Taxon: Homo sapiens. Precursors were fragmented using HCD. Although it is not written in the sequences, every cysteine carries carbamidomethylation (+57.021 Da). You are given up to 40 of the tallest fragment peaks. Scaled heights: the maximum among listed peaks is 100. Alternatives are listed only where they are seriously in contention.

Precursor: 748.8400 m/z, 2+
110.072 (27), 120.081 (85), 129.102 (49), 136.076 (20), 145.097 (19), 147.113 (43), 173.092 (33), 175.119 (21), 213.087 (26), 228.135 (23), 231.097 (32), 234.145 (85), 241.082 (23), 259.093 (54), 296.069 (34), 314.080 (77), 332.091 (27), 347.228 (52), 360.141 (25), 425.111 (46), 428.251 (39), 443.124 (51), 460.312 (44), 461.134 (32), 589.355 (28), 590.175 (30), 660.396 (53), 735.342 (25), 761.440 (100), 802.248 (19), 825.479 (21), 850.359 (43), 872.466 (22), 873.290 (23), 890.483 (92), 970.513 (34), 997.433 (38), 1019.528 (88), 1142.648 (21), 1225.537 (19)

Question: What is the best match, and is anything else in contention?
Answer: CSTEEETAELLSK - high

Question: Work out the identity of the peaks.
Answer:
y1-H2O	129.102
y1	147.113
y2	234.145
y3	347.228
internal TEE	360.141
y4	460.312
y5	589.355
y6	660.396
y7	761.440
y8-H2O	872.466
y8	890.483
y9	1019.528

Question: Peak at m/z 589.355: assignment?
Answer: m/z 589.355: y5, the last 5 residues (ELLSK), charge 1+.